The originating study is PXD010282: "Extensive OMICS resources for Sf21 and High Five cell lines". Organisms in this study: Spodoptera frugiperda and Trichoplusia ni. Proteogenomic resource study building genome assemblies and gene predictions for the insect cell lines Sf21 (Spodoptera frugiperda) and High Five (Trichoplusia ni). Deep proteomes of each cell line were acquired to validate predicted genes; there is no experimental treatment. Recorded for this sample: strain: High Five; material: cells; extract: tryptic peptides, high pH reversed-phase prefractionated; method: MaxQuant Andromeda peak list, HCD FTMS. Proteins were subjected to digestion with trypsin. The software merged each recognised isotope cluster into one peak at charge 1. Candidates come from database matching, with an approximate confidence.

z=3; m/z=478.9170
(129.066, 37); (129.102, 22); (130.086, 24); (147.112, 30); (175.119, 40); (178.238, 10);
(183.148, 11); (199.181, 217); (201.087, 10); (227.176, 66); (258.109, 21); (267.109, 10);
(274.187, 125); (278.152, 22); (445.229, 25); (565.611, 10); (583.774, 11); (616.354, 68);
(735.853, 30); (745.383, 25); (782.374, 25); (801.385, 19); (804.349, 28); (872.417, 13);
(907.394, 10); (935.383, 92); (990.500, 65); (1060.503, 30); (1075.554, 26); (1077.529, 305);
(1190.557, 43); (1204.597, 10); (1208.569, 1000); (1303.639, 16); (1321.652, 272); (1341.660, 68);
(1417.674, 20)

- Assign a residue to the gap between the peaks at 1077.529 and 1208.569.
  Gap of 131.040 observed, consistent with residue mass 131.040 for methionine (M).

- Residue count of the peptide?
  13 amino acid residues.

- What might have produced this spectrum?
  LLMSTASDRGEVR
Estimated probability: 99%
Lower-ranked matches: nothing close

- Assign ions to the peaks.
  175.119	y1
274.187	y2
616.354	y5
445.229	y8^2
990.500	y9
1077.529	y10
1208.569	y11
1321.652	y12
227.176	b2
872.417	y8-NH3
1060.503	y10-NH3
1190.557	y11-H2O
1303.639	y12-H2O
801.385	b8-H2O
199.181	a2

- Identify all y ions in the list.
  y1, y2, y5, y8, y9, y10, y11 and y12.

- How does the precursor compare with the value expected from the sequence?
  Compared with the calculated m/z (478.9172), the error amounts to -0.3 ppm.

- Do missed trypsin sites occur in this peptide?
  n = 1; after R9.

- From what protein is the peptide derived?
  JNK-interacting protein 3 (LOC118264681, A0A9R0CXX6, Spodoptera frugiperda), residues 179 to 191; number of other genes with the same peptide: 2.